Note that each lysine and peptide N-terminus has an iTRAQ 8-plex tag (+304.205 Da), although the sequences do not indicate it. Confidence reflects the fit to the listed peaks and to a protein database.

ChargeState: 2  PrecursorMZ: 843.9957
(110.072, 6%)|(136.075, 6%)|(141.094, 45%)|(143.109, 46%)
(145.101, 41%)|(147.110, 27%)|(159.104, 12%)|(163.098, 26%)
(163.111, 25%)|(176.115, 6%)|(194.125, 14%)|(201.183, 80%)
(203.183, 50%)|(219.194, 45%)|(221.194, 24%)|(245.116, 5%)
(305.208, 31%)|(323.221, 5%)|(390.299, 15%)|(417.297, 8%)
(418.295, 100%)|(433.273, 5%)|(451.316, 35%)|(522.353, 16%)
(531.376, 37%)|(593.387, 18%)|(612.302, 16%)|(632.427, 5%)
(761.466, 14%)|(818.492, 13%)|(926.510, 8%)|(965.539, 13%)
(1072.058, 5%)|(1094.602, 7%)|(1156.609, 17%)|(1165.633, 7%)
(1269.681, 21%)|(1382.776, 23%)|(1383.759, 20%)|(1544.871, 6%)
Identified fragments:
tag ion: 305.208
a_1: 390.299
b_1: 418.295
y_1: 451.316
y_2: 522.353
b_2: 531.376
y_3: 593.387
b_3: 632.427
b_4: 761.466
b_5: 818.492
y_6: 926.510
b_6: 965.539
b_7: 1094.602
y_8: 1156.609
b_8: 1165.633
y_9: 1269.681
Leading candidate: IITEGFEAAK
Confidence: 99%
Not ruled out: none in contention
Modified residues: only the fixed ones
Elemental formula: C63[13C]14H127N17[15N]2O22
Error: -2.7 ppm
Explained intensity: 39%
Backbone bonds with an ion: 9 of 9
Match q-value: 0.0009
Order not fixed by the main ion series: none

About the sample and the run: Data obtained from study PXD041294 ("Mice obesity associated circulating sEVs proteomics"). Plasma/serum diluted in PBS, differential centrifugation, ultracentrifugation at 160,000 x g with 0.22 µm filtration to isolate sEVs; trypsin digestion, iTRAQ 8-plex labelling, two-dimensional LC, Q Exactive Orbitrap DDA top 20. Recorded for this sample: organism: Mus musculus; strain: C57BL/6; material: circulating small extracellular vesicles from blood; extract: ultracentrifugation-purified small extracellular vesicles, tryptic peptides; diet: control diet and high fat diet samples mixed (iTRAQ). Proteins were proteolysed with trypsin. Instrument of acquisition: Q Exactive.